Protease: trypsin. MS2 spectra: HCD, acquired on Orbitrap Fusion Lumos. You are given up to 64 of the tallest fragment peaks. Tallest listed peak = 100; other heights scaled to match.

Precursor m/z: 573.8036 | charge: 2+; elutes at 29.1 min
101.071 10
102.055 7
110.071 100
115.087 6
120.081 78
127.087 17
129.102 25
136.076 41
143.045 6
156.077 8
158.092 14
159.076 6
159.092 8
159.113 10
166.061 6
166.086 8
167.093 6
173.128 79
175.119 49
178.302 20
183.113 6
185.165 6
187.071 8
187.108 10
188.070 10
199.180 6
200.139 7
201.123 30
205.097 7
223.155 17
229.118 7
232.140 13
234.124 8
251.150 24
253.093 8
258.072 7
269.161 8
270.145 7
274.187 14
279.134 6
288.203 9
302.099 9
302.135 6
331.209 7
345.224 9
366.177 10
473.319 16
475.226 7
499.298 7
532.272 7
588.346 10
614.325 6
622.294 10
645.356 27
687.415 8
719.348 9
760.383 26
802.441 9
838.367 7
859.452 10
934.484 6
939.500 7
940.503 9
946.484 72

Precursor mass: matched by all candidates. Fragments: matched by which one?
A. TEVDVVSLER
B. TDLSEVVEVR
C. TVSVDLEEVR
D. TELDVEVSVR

Best fit: C
Matched b and y ions: 1 for A, 2 for B, 8 for C and 2 for D.

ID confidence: near certain, 99%
Annotation: a2 173.13, y8 946.48, y1 175.12, b2 201.12, y5 645.36, y6 760.38, y2 274.19, y1-NH3 158.09, y7 859.45, y4 532.27, immonium E 102.06, b3-H2O 270.15, SVD internal 302.14, b2-H2O 183.11